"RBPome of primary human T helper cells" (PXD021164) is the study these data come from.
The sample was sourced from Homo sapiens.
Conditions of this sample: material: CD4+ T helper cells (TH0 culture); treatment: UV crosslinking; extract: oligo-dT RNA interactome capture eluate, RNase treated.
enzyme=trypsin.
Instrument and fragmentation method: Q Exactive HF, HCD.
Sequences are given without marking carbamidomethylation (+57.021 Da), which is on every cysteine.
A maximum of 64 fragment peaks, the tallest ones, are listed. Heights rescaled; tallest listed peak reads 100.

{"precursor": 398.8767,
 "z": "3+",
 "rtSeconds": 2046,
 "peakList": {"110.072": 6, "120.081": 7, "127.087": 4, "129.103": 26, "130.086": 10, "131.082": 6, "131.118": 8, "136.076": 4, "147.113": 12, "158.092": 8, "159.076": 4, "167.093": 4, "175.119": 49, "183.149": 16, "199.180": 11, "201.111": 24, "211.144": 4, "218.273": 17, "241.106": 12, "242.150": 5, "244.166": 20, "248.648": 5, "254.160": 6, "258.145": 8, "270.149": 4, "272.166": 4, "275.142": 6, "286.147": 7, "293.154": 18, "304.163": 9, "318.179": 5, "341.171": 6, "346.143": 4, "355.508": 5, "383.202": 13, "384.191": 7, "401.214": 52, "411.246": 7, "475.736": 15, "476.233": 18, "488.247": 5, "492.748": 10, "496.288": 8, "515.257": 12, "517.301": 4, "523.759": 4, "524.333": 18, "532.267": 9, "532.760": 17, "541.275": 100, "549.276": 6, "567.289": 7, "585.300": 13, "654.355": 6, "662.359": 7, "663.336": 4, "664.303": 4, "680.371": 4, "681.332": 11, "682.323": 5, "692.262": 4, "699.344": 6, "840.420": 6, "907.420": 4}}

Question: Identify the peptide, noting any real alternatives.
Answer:
#1 LPREPSNPER (90%)

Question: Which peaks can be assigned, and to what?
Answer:
mz,ion
175.119,y1+
304.163,y2+
401.214,y3+
201.111,y3++
515.257,y4+
699.344,y6+
492.748,y8++
541.275,y9++
211.144,b2+
496.288,b4+
248.648,b4++
680.371,b6+
158.092,y1-NH3+
286.147,y2-H2O+
383.202,y3-H2O+
384.191,y3-NH3+
681.332,y6-H2O+
682.323,y6-NH3+
341.171,y6-H2O++
532.267,y9-H2O++
532.760,y9-NH3++
662.359,b6-H2O+
183.149,a2+
254.160,int PR
567.289,int PREPS